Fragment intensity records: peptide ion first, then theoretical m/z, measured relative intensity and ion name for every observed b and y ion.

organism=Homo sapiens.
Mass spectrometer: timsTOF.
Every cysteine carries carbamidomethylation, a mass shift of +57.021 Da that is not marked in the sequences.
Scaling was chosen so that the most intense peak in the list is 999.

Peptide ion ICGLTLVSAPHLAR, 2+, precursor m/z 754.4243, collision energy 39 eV
274.122	578	b2+
331.143	999	b3+
444.228	691	b4+
496.299	320	y4+
545.275	553	b5+
593.352	383	y5+
658.359	170	b6+
664.389	553	y6+
751.421	986	y7+
757.428	232	b7+
850.489	390	y8+
963.573	289	y9+
1064.621	484	y10+
1149.609	270	b11+
1234.727	358	y12+
1394.757	214	y13+

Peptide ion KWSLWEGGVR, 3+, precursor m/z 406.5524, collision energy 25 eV
388.230	966	y4+
402.214	434	b3+
515.298	999	b4+
517.273	609	y5+
545.277	505	y9++
701.377	412	b5+
887.441	423	b7+

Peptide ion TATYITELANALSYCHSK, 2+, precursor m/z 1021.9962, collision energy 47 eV
371.204	342	y3+
437.203	999	b4+
531.234	196	y4+
550.287	802	b5+
651.335	342	b6+
694.298	488	y5+
780.377	174	b7+
781.330	427	y6+
894.414	584	y7+
964.499	533	b9+
965.451	258	y8+
1079.494	657	y9+
1149.579	236	b11+
1150.531	679	y10+
1262.663	236	b12+
1263.615	505	y11+
1392.658	298	y12+
1493.705	264	y13+

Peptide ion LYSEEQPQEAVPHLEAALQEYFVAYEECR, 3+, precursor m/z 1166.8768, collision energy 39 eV
464.192	180	y3+
593.235	310	y4+
622.272	341	b5+
750.330	397	b6+
756.298	217	y5+
827.335	304	y6+
874.901	410	y14++
926.404	403	y7+
1003.497	546	b18++
1067.526	782	b19++
1113.020	465	y18++
1162.554	385	y19++
1175.521	341	b10+
1213.579	459	b21++
1236.535	335	y9+
1262.594	565	y21++
1274.590	242	b11+
1365.578	459	y10+
1375.150	472	y23++
1493.637	205	y11+
1518.219	999	b26++

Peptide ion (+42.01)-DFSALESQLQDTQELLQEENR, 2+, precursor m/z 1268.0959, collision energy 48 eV
289.162	702	y2+
418.204	999	y3+
463.182	553	b4+
547.247	892	y4+
576.266	685	b5+
675.306	850	y5+
705.309	768	b6+
788.390	710	y6+
792.341	619	b7+
901.474	413	y7+
920.400	305	b8+
1030.516	462	y8+
1033.484	289	b9+
1158.575	396	y9+
1161.542	363	b10+
1259.623	570	y10+
1276.569	281	b11+
1374.650	347	y11+
1377.617	627	b12+
1502.708	272	y12+
1505.675	429	b13+
1615.792	330	y13+
1634.718	553	b14+

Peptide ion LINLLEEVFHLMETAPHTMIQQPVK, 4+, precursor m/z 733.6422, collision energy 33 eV
227.175	835	b2+
341.218	999	b3+
343.234	564	y3+
454.302	663	b4+
471.293	671	y4+
567.386	300	b5+
589.821	742	y10++
599.351	642	y5+
675.864	835	y12++
712.435	428	y6+
740.385	899	y13++
805.905	428	y14++
862.447	357	y15++
877.463	357	b15++
924.540	328	b8+
944.523	257	y8+
1081.582	742	y9+
1118.566	778	y19++
1183.088	335	y20++
1239.630	549	y21++

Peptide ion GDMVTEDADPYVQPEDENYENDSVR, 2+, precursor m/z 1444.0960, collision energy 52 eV
476.246	511	y4+
590.289	999	y5+
633.255	511	b6+
719.332	500	y6+
748.282	431	b7+
934.346	511	b9+
996.438	760	y8+
1240.508	613	y10+
1293.530	613	b12+
1594.662	375	y13+
1693.730	477	y14+

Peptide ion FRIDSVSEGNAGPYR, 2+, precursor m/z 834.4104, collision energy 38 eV
304.177	701	b2+
532.288	327	b4+
563.294	999	y5+
718.388	547	b6+
734.358	403	y7+
805.420	500	b7+
950.433	375	y9+
991.484	327	b9+
1136.533	701	y11+
1233.586	586	b12+

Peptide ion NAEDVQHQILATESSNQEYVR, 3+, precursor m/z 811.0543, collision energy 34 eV
274.187	357	y2+
397.675	191	b7++
404.701	600	y6++
430.157	399	b4+
437.251	184	y3+
448.217	293	y7++
461.704	342	b8++
491.733	120	y8++
518.246	413	b9++
529.225	364	b5+
566.293	445	y4+
574.788	385	b10++
606.778	462	y10++
610.307	530	b11++
642.297	265	y11++
657.284	325	b6+
660.831	155	b12++
694.352	95	y5+
698.839	261	y12++
725.352	505	b13++
768.868	297	b14++
794.343	173	b7+
808.395	251	y6+
812.384	551	b15++
819.410	205	y14++
887.940	258	y15++
895.427	321	y7+
922.401	321	b8+
933.435	395	b17++
951.969	265	y16++
982.459	999	y8+
1001.503	244	y17++
1035.485	131	b9+
1111.501	159	y9+
1123.538	297	y19++
1148.569	117	b10+
1212.549	191	y10+
1219.607	279	b11+
1283.586	304	y11+
1320.654	134	b12+
1396.670	148	y12+
1449.697	480	b13+
1623.761	152	b15+

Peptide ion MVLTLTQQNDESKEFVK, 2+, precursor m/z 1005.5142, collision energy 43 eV
445.248	696	b4+
659.380	363	b6+
737.419	274	y6+
866.462	999	y7+
1351.649	681	y11+
1452.697	696	y12+

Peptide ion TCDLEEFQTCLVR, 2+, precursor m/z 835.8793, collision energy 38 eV
262.086	318	b2+
274.187	237	y2+
377.113	944	b3+
387.271	532	y3+
490.197	204	b4+
547.302	211	y4+
619.239	659	b5+
648.350	924	y5+
748.282	360	b6+
776.408	444	y6+
895.350	201	b7+
923.477	448	y7+
1023.409	237	b8+
1052.519	999	y8+
1124.456	101	b9+
1181.562	188	y9+
1284.487	123	b10+
1294.646	266	y10+
1409.673	162	y11+
1496.640	136	b12+